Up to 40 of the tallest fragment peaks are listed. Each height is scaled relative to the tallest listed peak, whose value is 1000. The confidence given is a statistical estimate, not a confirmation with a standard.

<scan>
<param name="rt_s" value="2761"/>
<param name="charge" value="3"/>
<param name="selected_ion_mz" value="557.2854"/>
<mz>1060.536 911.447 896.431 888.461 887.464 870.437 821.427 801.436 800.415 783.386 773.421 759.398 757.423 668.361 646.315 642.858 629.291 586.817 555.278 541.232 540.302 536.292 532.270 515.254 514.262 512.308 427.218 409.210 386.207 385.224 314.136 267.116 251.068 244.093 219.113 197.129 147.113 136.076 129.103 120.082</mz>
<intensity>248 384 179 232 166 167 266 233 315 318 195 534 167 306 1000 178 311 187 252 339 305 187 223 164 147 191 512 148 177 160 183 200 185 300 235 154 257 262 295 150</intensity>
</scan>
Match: IPDTLQDQLNEQQK (confidence 0.98)
PTMs: none
Chemical formula: C70H116N20O27
Calculated mass: 1668.8319 Da
Matched intensity: 59%
Protein match: Zinc finger homeobox protein 4 (ZFHX4, Q86UP3)
Position in protein: 1325-1338
Taxon: Homo sapiens
Neutral mass: 1668.834 Da
Order taken from the database: I1-T4, E11-Q13
What each peak is: 646.32 -> y5; 759.40 -> y6; 427.22 -> b4; 911.45 -> b8; 783.39 -> b7; 629.29 -> y5-NH3; 668.36 -> b6; 540.30 -> b5; 244.09 -> int. QD; 129.10 -> y1-H2O; 147.11 -> y1; 555.28 -> int. PDTLQ; 532.27 -> y4; 512.31 -> a5; 314.14 -> int. PDT; 386.21 -> y3-NH3; 870.44 -> y7-NH3; 887.46 -> y7; 409.21 -> b4-H2O; 514.26 -> y4-H2O

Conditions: The sample analysed here came from Homo sapiens. Recorded for this sample: strain: U2OS; treatment: untreated; time: 0 h; extract: His10-SUMO-2 conjugate purification (denaturing). enzyme=trypsin. Fragmentation used: HCD.